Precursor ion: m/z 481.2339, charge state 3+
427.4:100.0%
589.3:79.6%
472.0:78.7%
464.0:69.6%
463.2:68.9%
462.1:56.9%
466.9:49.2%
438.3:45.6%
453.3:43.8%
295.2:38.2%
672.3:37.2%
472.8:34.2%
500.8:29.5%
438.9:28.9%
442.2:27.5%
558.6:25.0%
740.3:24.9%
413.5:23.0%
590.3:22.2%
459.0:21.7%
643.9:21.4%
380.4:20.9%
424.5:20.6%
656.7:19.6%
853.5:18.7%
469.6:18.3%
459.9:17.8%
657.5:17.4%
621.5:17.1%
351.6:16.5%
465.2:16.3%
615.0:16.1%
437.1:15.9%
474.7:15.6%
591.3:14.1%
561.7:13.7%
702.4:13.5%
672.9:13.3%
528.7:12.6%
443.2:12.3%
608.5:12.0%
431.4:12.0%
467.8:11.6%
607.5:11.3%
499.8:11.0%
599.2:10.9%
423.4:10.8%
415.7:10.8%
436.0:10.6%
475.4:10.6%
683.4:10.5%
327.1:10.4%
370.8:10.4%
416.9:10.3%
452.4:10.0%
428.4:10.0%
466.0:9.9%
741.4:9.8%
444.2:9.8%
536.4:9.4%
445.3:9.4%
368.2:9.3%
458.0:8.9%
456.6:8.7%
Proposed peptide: THPSIFGIFDGHGG (confidence 0.99)
Calculated mass: 1440.6786 Da
Precursor mass error: +0.9 ppm
Backbone bonds with an ion: 6 of 13
Neutral mass: 1440.680 Da
Annotated peaks: {"427.4": "b8++", "589.3": "y6", "295.2": "y6++", "500.8": "b9++", "442.2": "y5", "558.6": "b10++", "740.3": "b7", "590.3": "y6 isotope", "380.4": "y8++", "853.5": "b8", "351.6": "y7++", "702.4": "y7", "683.4": "b6", "327.1": "y4", "370.8": "b7++", "741.4": "b7 isotope", "536.4": "b5"}

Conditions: Conditions of this sample: run type: standard; material: synthetic tryptic peptide pool. Fragment spectra were generated by CID and measured on Orbitrap Fusion ETD. The fragment scans are low resolution (about ±0.5 m/z). The peptides are synthetic standards.